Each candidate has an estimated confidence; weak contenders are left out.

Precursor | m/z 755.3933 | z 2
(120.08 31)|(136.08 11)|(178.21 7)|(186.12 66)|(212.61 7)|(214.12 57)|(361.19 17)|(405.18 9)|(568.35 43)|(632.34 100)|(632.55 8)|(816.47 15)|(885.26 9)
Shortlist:
  NVFSVM(+15.99)ALPLQM(+15.99)K: fairly high, 90%
Calculated mass: 1508.7731 Da
Bond coverage: 4 of 12
From protein: Surfeit locus protein 6 homolog (LOC113492577, A0A7E5VC54)
Organism: Trichoplusia ni
Neutral mass: 1508.772 Da
Stretches of unproven order: N1-V2, S4-M6, A7-L8, P9-K13
Peak identities: 632.34 -> y5, 816.47 -> y7, 214.12 -> b2, 361.19 -> b3, 405.18 -> y3-NH3, 568.35 -> y5-CH4SO, 186.12 -> a2, 120.08 -> Imm-F

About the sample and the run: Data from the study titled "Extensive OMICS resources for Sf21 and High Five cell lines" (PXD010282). The study's record names Spodoptera frugiperda and Trichoplusia ni. Cell pellets lysed by sonication in RapiGest, reduced/alkylated, TCA precipitated, LysC/trypsin digested, HLB desalted, offline high-pH RP fractionation into 10 pooled fractions; nanoLC-MS/MS DDA HCD on Orbitrap Fusion Lumos. Recorded for this sample: strain: High Five; material: cells; extract: tryptic peptides, high pH reversed-phase prefractionated; method: MaxQuant Andromeda peak list, HCD FTMS. Peptides were generated by digestion with trypsin. Multiply charged fragments may be listed at their singly charged m/z, since the data were charge-deconvoluted.